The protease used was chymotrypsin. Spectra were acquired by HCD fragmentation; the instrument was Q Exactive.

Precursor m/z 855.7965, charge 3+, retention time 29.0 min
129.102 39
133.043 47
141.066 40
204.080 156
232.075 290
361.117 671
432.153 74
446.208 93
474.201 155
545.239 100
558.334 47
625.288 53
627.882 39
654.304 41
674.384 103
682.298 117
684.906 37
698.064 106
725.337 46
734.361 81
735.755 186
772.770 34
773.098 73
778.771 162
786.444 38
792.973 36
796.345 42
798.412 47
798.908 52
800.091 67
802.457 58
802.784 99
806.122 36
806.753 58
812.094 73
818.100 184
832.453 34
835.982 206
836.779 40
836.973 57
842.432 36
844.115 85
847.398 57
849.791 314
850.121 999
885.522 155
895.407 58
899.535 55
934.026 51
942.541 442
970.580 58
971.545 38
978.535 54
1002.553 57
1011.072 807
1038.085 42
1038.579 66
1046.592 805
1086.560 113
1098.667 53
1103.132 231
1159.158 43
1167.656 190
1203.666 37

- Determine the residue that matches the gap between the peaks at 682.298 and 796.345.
  For a gap of 114.047, the match is asparagine (N), with residue mass 114.043.

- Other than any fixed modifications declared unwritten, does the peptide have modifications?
  Yes, the peptide carries carbamidomethylation on C1.

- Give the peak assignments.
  {"y5": 558.334, "y7": 786.444, "y8": 899.535, "y9": 970.580, "y10": 1098.667, "y11^2+": 627.882, "y12^2+": 684.906, "y15^2+": 835.982, "y16^2+": 885.522, "y17^2+": 942.541, "y18^2+": 1011.072, "y19^2+": 1046.592, "y20^2+": 1103.132, "y20^3+": 735.755, "y21^2+": 1167.656, "y21^3+": 778.771, "b2": 232.075, "b3": 361.117, "b4": 474.201, "b5": 545.239, "b6": 682.298, "b7": 796.345, "b8": 895.407, "b13^2+": 734.361, "b14^2+": 798.412, "y17-NH3^2+": 934.026, "y18-NH3^2+": 1002.553, "y19-NH3^2+": 1038.085, "a1": 133.043, "a2": 204.080, "a4": 446.208, "a6": 654.304, "precursor-H2O^3+": 849.791, "precursor-NH3^3+": 850.121, "b14^2+ iso1": 798.908, "y19-NH3^2+ iso1": 1038.579}

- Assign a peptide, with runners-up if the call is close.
  C[Carbamidomethyl]AEIAHNVSSKNRKAIVERAAQL
Estimated probability: 99%